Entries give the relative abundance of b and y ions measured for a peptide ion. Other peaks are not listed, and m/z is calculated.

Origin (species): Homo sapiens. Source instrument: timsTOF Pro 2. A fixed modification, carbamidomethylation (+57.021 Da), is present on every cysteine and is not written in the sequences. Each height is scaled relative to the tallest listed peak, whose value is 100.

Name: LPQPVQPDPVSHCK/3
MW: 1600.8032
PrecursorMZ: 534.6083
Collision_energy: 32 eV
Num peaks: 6
531.234 58 y4+
663.382 96 b6+
727.356 42 y6+
842.383 53 y7+
939.435 100 y8+
1067.494 24 y9+

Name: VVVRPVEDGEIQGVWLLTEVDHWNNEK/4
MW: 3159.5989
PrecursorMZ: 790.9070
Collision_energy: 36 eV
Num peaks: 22
298.213 38 b3+
390.198 39 y3+
454.314 48 b4+
540.788 45 b10++
597.330 55 b11++
650.435 59 b6+
689.870 16 b13++
690.321 37 y5+
749.370 28 y12++
779.477 27 b7+
827.379 26 y6+
842.410 32 y13++
894.504 16 b8+
920.455 44 y15++
951.526 14 b9+
984.484 100 y16++
1041.475 14 y8+
1080.568 50 b10+
1105.547 39 y18++
1193.652 7 b11+
1271.565 24 y10+
1497.733 45 y12+

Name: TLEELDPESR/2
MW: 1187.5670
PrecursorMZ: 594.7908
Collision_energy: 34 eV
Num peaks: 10
215.139 87 b2+
262.151 29 y2+
344.182 47 b3+
488.246 100 y4+
603.273 37 y5+
701.335 30 b6+
716.357 43 y6+
845.400 48 y7+
974.443 58 y8+
1014.463 20 b9+

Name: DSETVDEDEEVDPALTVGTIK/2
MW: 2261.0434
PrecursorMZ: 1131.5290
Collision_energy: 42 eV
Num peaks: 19
260.197 42 y2+
418.266 68 y4+
433.157 25 b4+
517.334 29 y5+
532.225 33 b5+
618.382 34 y6+
647.252 36 b6+
731.466 34 y7+
776.294 20 b7+
891.321 29 b8+
899.556 100 y9+
1014.583 63 y10+
1020.364 21 b9+
1113.651 42 y11+
1149.407 6 b10+
1242.694 14 y12+
1248.475 27 b11+
1363.502 16 b12+
1371.737 34 y13+

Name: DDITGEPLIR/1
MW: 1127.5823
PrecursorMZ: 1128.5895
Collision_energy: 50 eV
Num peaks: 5
498.340 100 y4+
728.310 93 b7+
841.394 43 b8+
898.536 80 y8+
1013.563 100 y9+

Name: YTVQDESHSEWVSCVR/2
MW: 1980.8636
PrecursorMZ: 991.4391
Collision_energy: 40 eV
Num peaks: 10
265.118 76 b2+
521.250 10 y4+
607.272 100 b5+
620.318 47 y5+
736.315 49 b6+
806.398 24 y6+
960.406 73 b8+
1022.472 72 y8+
1159.531 44 y9+
1246.563 61 y10+

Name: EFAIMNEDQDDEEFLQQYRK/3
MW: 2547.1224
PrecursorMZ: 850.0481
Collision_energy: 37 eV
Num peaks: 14
277.118 58 b2+
348.155 88 b3+
461.239 100 b4+
592.280 73 b5+
594.336 24 y4+
678.333 69 y10++
722.394 55 y5+
835.478 44 y6+
857.389 55 y13++
978.932 66 y15++
1044.452 51 y16++
1100.994 85 y17++
1240.632 21 y9+
1355.659 10 y10+

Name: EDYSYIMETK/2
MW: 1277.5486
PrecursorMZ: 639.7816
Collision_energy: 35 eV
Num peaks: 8
245.077 53 b2+
377.203 100 y3+
408.140 74 b3+
508.244 60 y4+
621.328 65 y5+
784.391 28 y6+
871.423 36 y7+
1034.486 31 y8+